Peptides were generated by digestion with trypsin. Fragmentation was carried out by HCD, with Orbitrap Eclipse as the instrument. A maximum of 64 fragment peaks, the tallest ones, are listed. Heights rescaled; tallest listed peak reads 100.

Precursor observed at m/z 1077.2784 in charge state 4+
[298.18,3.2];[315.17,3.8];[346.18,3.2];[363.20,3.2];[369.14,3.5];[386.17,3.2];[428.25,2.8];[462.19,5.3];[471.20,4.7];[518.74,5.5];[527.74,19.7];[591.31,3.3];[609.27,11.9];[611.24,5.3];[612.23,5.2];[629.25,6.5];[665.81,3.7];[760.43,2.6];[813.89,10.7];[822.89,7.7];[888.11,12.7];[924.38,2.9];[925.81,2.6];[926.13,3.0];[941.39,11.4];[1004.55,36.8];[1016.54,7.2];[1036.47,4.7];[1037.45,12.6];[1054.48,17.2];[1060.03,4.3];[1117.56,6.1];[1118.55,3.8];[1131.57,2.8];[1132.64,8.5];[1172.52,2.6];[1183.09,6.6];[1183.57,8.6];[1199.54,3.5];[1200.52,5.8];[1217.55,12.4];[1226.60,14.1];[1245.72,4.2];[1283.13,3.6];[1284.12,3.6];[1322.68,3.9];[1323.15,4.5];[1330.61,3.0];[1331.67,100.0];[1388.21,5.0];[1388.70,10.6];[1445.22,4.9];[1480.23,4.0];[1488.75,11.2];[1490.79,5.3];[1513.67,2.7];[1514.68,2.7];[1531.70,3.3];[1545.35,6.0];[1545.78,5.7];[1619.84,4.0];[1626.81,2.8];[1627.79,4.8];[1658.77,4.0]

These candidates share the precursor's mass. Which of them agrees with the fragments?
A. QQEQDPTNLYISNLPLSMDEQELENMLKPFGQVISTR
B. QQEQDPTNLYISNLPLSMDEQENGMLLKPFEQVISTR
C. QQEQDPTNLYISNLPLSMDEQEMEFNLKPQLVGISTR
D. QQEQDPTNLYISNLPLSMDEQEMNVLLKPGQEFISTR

A fits best.

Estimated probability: 99%
Marked peaks: internal PLS 298.18 | internal ISN 315.17 | y3-NH3 346.18 | y3 363.20 | b3-NH3 369.14 | b3 386.17 | internal ISNL 428.25 | b5-H2O 611.24 | b5-NH3 612.23 | b5 629.25 | y7 760.43 | y23^3+ 888.11 | b8-NH3 924.38 | y24^3+ 925.81 | b8 941.39 | y9 1004.55 | b9-H2O 1036.47 | b9-NH3 1037.45 | b9 1054.48 | y18^2+ 1060.03 | y19^2+ 1117.56 | y10 1132.64 | y20^2+ 1183.09 | b10-H2O 1199.54 | b10-NH3 1200.52 | b10 1217.55 | y21^2+ 1226.60 | y11 1245.72 | y22^2+ 1283.13 | y23-H2O^2+ 1322.68 | y23-NH3^2+ 1323.15 | b11 1330.61 | y23^2+ 1331.67 | y24^2+ 1388.21 | y24^2+ iso1 1388.70 | y25^2+ 1445.22 | y26-NH3^2+ 1480.23 | y26^2+ 1488.75 | y13 1490.79 | b13-H2O 1513.67 | b13-NH3 1514.68 | b13 1531.70 | y14 1619.84 | y28^2+ 1626.81